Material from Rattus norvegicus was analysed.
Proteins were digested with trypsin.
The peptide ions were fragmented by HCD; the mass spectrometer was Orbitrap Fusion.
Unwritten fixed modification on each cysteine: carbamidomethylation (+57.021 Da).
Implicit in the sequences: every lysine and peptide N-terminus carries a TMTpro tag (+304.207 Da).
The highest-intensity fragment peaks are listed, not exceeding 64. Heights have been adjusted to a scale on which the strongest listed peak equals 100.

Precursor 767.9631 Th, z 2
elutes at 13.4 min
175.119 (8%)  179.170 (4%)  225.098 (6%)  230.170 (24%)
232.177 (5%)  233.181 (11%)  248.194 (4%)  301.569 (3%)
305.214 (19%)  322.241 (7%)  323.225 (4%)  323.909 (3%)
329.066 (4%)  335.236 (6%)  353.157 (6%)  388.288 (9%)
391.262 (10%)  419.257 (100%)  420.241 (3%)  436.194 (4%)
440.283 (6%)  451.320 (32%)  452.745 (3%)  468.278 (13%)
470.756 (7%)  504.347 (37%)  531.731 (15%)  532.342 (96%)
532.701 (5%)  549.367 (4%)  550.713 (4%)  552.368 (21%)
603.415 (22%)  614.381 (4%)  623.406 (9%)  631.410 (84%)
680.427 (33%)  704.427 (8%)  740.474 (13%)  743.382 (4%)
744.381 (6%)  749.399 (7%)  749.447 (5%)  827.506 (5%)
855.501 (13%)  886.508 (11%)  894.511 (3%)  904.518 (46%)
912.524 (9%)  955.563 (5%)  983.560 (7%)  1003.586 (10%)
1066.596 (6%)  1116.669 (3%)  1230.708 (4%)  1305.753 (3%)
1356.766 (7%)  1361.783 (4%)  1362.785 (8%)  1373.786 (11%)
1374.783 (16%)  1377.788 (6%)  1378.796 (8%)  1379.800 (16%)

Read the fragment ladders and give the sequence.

Precursor neutral mass is 1533.912 Da (m/z 767.9631, charge state 2+).

Take water plus a proton (19.018) as the start and read the y series from the C-terminus:
y1 451.320: +432.302 = K(+304.21)
y2 552.368: +101.048 = T
y3 623.406: +71.038 = A
y4 680.427: +57.021 = G
y6 904.518: +224.091 = perhaps H + S (order unknown)
y7 1003.586: +99.068 = V
y8 1116.669: +113.083 = L/I
Taking the last y ion from MH+ leaves 418.25 = N with the terminal +304.21

b fragments, read from the N-terminus, starting with one proton (1.007):
b1 419.257: +418.250 = N with the terminal +304.21
b2 532.342: +113.085 = L/I
b3 631.410: +99.068 = V
b5 855.501: +224.091 = perhaps H + S (order unknown)
b6 912.524: +57.023 = G
b7 983.560: +71.036 = A
MH+ - H2O - last b ion: 533.35 = perhaps K(+304.21) + T (order unknown)

Result: NLV{224.091}GATK, incomplete where a mass is shown. L = Leu or Ile.

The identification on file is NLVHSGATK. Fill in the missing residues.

HS weighs 224.091, for the gap of 224.091.
Whole peptide: calculated 1533.912 Da, measured 1533.912.

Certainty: near certain, 99%
Fragment matches: 451.320 -> y1; 552.368 -> y2; 623.406 -> y3; 680.427 -> y4; 904.518 -> y6; 1003.586 -> y7; 1116.669 -> y8; 419.257 -> b1; 532.342 -> b2; 631.410 -> b3; 855.501 -> b5; 912.524 -> b6; 983.560 -> b7; 749.447 -> y5-H2O; 886.508 -> y6-H2O; 614.381 -> b3-NH3; 894.511 -> b6-H2O; 1066.596 -> b8-H2O; 391.262 -> a1; 504.347 -> a2; 603.415 -> a3; 827.506 -> a5; 955.563 -> a7; 225.098 -> internal HS; 353.157 -> internal HSGA; 305.214 -> whole tag